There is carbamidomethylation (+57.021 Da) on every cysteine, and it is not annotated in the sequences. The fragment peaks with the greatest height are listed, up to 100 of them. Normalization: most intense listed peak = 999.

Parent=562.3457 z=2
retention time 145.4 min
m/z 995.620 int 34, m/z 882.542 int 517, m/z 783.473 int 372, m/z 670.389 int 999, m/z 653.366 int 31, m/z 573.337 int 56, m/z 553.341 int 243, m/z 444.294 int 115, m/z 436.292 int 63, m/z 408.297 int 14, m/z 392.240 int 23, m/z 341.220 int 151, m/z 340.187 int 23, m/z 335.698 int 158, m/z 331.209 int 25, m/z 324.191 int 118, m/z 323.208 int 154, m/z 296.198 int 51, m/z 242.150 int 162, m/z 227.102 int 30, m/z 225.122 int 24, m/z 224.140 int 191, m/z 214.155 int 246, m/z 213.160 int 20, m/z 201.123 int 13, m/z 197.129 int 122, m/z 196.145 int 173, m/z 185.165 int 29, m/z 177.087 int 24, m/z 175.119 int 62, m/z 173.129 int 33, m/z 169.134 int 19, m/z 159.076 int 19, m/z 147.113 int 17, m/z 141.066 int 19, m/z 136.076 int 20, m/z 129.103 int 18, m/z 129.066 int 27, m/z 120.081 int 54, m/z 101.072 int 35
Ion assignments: 101.072 (a1), 175.119 (y1), 185.165 (int(LV-CO)), 213.160 (int(LV)), 214.155 (a2), 224.140 (b2-H2O), 225.122 (b2-NH3), 227.102 (int(PE)), 242.150 (b2), 323.208 (b3-H2O), 324.191 (b3-NH3), 331.209 (y3), 335.698 (y6 2+), 340.187 (int(LPE)), 341.220 (b3), 392.240 (y7 2+), 436.292 (b4-H2O), 444.294 (y4), 553.341 (p-H2O 2+), 573.337 (y5), 653.366 (y6-NH3), 670.389 (y6), 783.473 (y7), 882.542 (y8), 995.620 (y9)
Rank 1: QLVLPELGVR
Chance of being right: 0.99
Not ruled out: none
PTMs: none; Molecular formula: C51H90N14O14; Theoretical neutral mass: 1122.6761 Da; Precursor error: +0.7 ppm; Share of listed intensity explained: 86%; Cleavages seen: 8 of 9; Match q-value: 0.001; Protein: Adenylyltransferase and sulfurtransferase MOCS3 (MOCS3, E1C3M4); Residues: 75-84; Precursor neutral mass: 1122.677 Da; Order taken from the database: G8-V9

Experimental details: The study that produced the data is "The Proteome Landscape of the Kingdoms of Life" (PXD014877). The protease here was trypsin. For these measurements the instrument was Q Exactive and fragmentation was done by HCD.